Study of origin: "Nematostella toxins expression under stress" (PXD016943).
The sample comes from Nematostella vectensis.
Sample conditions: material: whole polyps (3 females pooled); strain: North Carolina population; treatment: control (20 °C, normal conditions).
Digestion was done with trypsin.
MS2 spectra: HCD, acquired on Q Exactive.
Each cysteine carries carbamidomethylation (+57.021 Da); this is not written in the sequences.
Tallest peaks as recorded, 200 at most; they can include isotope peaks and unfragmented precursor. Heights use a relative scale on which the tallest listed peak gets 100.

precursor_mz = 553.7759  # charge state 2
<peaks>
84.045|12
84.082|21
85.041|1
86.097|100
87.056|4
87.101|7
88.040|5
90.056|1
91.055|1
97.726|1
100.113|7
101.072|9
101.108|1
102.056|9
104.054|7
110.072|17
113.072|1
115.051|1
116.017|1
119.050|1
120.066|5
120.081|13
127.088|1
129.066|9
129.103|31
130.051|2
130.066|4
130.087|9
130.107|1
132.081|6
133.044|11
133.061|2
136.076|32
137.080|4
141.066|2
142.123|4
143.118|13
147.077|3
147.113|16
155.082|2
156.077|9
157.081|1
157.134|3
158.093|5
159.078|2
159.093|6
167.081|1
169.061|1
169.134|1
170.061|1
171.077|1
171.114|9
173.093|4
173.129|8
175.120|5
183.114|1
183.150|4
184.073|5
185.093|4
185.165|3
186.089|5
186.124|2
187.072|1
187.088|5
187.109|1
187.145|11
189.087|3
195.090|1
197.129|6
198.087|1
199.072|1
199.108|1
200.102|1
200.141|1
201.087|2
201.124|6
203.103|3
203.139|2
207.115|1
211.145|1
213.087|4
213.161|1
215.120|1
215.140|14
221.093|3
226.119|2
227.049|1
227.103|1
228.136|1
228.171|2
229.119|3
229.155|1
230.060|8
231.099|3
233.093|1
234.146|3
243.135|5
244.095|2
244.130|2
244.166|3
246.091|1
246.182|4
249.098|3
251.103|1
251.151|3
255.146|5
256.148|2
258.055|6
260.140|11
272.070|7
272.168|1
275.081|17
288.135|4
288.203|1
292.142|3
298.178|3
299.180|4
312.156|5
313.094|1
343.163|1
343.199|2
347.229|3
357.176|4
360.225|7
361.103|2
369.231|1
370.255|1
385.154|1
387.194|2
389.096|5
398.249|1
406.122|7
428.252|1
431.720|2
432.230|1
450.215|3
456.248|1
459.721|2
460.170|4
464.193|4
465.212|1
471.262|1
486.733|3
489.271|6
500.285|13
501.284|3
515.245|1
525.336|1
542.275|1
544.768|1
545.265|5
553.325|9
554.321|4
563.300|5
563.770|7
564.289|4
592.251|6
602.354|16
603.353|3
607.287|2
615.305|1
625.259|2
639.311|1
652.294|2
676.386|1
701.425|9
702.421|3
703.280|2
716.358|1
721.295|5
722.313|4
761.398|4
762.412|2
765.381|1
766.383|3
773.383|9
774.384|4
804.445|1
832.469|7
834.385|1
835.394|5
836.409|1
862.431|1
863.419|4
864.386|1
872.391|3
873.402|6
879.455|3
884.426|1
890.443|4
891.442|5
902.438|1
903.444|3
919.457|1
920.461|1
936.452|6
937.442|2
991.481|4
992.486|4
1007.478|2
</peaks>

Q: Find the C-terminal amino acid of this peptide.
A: That is lysine (K).

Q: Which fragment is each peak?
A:
Imm-E-H2O: 84.045
Imm-K-NH3: 84.082
Imm-L/I: 86.097
Imm-N: 87.056
Imm-L/I iso1: 87.101
Imm-K: 101.108
Imm-E: 102.056
Imm-M: 104.054
y1-H2O: 129.103
y1-NH3: 130.087
a1: 133.044
y1: 147.113
y2-H2O: 228.171
y2-NH3: 229.155
y2: 246.182
b2-NH3: 258.055
b2: 275.081
internal ENV: 343.163
y3-NH3: 343.199
internal LEN: 357.176
y3: 360.225
b3-NH3: 389.096
b3: 406.122
internal VLEN: 456.248
y4-H2O: 471.262
y4: 489.271
precursor-H2O(2+): 544.768
precursor-NH3(2+): 545.265
y5: 602.354
y5 iso1: 603.353
y6: 701.425
y7: 832.469

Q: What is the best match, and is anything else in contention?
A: CNMVLENVK 0.99

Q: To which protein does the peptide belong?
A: Small nuclear ribonucleoprotein Sm D2 (NEMVEDRAFT_v1g247177, A7SSP8), residues 64 to 72.

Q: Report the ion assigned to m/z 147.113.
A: The peak at m/z 147.113 is assigned to y1, which represents the last residue (K), charge 1+.

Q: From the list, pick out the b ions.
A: b2 and b3.